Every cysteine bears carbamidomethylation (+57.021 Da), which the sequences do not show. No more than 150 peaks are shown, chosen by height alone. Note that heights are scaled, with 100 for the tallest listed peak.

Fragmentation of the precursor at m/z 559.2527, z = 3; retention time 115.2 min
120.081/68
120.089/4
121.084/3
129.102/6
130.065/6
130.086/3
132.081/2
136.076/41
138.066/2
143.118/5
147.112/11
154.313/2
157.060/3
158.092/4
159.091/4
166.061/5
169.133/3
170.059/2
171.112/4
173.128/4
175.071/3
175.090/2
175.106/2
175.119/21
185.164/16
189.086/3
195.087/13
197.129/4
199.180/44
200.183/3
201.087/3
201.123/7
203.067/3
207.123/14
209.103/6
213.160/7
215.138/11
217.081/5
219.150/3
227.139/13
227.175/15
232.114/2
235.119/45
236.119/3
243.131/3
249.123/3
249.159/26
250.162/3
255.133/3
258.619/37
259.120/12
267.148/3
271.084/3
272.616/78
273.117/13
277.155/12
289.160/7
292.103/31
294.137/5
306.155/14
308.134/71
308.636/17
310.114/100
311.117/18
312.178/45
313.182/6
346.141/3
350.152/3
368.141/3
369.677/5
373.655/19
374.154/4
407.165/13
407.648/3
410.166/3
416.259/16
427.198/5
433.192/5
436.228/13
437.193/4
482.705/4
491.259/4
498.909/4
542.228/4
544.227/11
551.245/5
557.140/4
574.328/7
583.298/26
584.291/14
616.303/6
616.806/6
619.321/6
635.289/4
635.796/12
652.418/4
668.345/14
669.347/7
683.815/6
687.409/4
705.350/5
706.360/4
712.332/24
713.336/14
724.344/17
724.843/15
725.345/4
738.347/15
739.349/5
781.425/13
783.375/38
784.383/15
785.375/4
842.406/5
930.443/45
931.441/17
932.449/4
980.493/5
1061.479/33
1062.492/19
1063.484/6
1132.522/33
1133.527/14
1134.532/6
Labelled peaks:
175.119,y1
289.160,y3
436.228,y4
583.298,y5
712.332,y6
783.375,y7
930.443,y8
1061.479,y9
1132.522,y10
635.289,y11 2+
683.815,y12 2+
195.087,b2
310.114,b3
407.165,b4
544.227,b5
272.616,b5 2+
308.134,b6 2+
373.655,b7 2+
482.705,b9 2+
158.092,y1-NH3
292.103,b3-H2O
201.087,int AE
207.123,int PH-CO
209.103,int HA
235.119,int PH
306.155,int PHA
350.152,int AMF
437.193,int PHAM
120.081,Imm-F
121.084,Imm-F isotope
273.117,b5 2+ isotope
308.636,b6 2+ isotope
311.117,b3 isotope
374.154,b7 2+ isotope
713.336,y6 isotope
784.383,y7 isotope
931.441,y8 isotope
932.449,y8 2nd isotope
1062.492,y9 isotope
1133.527,y10 isotope
1134.532,y10 2nd isotope
Hits:
1. HGDPHAMFAEFFGGR (99%)
Modified residues: none | Elemental formula: C76H102N22O20S | Theoretical neutral mass: 1674.7361 Da | Precursor mass error: +0.1 ppm | From protein: DnaJ homolog subfamily B member 1 (DNAJB1, P25685) | Protein positions: 95-109 | Organism: Homo sapiens

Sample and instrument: Species of origin: Homo sapiens. Sample details: strain: K562; treatment: none (nuclear proteome); extract: nuclear extract, FASP digest; method: label-free, SAX fractionation; fraction: SAX pH 4. Fragmentation: HCD.